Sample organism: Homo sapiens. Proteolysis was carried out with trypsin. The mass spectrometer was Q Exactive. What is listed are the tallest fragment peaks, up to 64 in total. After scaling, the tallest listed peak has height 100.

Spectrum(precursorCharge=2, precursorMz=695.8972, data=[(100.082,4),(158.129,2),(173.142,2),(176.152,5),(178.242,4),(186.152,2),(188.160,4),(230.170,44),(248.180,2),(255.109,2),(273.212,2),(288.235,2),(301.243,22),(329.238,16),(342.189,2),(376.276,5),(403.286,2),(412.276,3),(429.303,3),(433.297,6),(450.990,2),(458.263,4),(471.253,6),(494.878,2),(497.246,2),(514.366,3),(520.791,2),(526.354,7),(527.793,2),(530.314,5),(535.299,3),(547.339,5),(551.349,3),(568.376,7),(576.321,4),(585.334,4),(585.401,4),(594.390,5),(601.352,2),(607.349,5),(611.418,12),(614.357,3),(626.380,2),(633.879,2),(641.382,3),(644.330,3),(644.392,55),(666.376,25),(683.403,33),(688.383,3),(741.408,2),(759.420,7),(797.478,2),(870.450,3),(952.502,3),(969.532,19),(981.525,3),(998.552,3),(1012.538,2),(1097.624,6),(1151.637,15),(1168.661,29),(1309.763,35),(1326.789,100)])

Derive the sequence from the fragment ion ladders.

With a charge of 2+, the precursor at m/z 695.8972 amounts to 1389.780 Da as a neutral molecule.

y-ion series, C-terminus onward, starting at 19.018 (water plus a proton):
y1 376.276: +357.258 = K(+229.16)
y2 433.297: +57.021 = G
y3 547.339: +114.042 = N
y4 644.392: +97.053 = P
y5 759.420: +115.028 = D
Final y -> MH+: 631.37 = a gap (residues unknown)

What the steps support is <631.37>DPNGK[TMT6plex]; they leave the rest open.

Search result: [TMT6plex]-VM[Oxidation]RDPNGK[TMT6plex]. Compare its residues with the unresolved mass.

[TMT6plex]-VM[Oxidation]R accounts for the 631.37 gap (calc. 631.368).
Its calculated mass is 1389.780 Da, and the precursor gives 1389.780.

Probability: 0.99
Identified fragments: 376.276 [y1], 433.297 [y2], 547.339 [y3], 644.392 [y4], 759.420 [y5], 458.263 [y6++], 329.238 [b1], 530.314 [y3-NH3], 626.380 [y4-H2O], 741.408 [y5-H2O], 998.552 [y7-CH4SO], 412.276 [b2-CH4SO], 568.376 [b3-CH4SO], 683.403 [b4-CH4SO], 301.243 [a1], 230.170 [whole tag]